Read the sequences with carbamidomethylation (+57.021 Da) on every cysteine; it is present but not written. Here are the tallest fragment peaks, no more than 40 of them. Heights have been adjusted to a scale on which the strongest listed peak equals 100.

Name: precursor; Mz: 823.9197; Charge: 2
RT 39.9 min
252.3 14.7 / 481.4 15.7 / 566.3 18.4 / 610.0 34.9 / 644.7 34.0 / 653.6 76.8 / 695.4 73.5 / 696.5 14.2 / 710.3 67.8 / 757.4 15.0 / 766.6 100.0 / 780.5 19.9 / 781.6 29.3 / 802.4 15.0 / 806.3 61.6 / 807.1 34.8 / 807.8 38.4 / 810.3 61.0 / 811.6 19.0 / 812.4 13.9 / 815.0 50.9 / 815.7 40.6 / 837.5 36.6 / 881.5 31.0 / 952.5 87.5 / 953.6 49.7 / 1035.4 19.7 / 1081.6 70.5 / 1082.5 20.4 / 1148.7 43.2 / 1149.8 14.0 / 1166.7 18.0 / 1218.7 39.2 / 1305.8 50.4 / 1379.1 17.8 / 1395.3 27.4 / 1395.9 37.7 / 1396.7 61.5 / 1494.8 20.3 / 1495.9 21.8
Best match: DLLSHEDAATLNDVK[+6.0201]
Conf.: 99%
Mods: a heavy SILAC label on K15 | Elemental formula: C63[13C]6H113N19O27 | Calculated mass: 1645.8255 Da | Precursor mass error: -0.4 ppm | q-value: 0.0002 | Neutral mass: 1645.825 Da
Identified fragments:
252.3  y(2)
481.4  y(4)
566.3  b(5)
610.0  y(11)²⁺
653.6  y(12)²⁺
695.4  y(6) or b(6)
710.3  y(13)²⁺
757.4  y(14)-H2O²⁺
766.6  y(7)
810.3  b(7)
815.0  p-H2O²⁺
837.5  y(8)
881.5  b(8)
952.5  y(9) or b(9)
1035.4  b(10)-H2O
1081.6  y(10)
1082.5  y(10) M+1
1148.7  b(11)-H2O
1149.8  b(11)-H2O M+1
1166.7  b(11)
1218.7  y(11)
1305.8  y(12)
1395.9  b(13)
1494.8  b(14)
1495.9  b(14) M+1

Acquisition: Source organism: Mus musculus. Conditions of this sample: strain: TtT/GF; material: cultured cells; silac mix: vehicle (light) and TGFβ (heavy); fraction: fraction 2. The proteins had been digested by trypsin. The mass spectrometer used for acquisition was LTQ Orbitrap. MS2 resolution: low (0.5 m/z tolerance).